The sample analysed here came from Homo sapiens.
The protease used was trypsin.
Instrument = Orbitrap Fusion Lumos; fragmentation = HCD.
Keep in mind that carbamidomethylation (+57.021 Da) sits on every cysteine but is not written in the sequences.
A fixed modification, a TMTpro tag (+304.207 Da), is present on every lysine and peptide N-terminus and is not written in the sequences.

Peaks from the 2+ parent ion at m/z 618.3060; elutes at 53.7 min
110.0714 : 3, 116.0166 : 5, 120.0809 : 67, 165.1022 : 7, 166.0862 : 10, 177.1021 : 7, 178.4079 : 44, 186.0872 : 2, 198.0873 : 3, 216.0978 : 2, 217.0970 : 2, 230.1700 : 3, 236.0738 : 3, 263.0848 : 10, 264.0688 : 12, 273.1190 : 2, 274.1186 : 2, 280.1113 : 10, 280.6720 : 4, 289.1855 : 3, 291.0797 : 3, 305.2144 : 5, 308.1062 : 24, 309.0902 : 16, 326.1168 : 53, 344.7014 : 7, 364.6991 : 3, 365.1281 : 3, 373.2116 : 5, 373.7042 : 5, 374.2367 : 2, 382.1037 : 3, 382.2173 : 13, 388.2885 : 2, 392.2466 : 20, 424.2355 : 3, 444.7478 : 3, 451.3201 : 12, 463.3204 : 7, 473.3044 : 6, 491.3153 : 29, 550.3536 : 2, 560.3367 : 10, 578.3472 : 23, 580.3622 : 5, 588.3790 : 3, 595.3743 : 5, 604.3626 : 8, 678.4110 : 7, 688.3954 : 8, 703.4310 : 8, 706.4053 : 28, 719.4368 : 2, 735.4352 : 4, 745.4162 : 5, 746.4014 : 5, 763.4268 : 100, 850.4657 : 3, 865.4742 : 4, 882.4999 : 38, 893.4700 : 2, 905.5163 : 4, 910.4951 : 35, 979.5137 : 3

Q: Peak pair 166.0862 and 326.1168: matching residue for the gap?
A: For a gap of 160.0306, the match is cysteine (C) with carbamidomethylation, with residue mass 160.0306.

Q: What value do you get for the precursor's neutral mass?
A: That works out to 1234.597 Da: (m/z − 1.00728) × 2.

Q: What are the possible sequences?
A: SVSQGFCF - high, 99%

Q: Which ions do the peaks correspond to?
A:
m/z 120.0809: imm F
m/z 166.0862: y(1)
m/z 186.0872: int. QG
m/z 198.0873: int. SQ-H2O
m/z 216.0978: int. SQ
m/z 273.1190: int. SQG
m/z 305.2144: whole tag
m/z 308.1062: y(2)-H2O
m/z 326.1168: y(2)
m/z 365.1281: int. GFC
m/z 392.2466: b(1)
m/z 463.3204: a(2)
m/z 473.3044: b(2)-H2O
m/z 491.3153: b(2)
m/z 550.3536: a(3)
m/z 560.3367: b(3)-H2O
m/z 578.3472: b(3)
m/z 678.4110: a(4)
m/z 688.3954: b(4)-H2O
m/z 706.4053: b(4)
m/z 735.4352: a(5)
m/z 745.4162: b(5)-H2O
m/z 746.4014: b(5)-NH3
m/z 763.4268: b(5)
m/z 882.4999: a(6)
m/z 893.4700: b(6)-NH3
m/z 910.4951: b(6)

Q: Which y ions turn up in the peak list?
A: y1 and y2.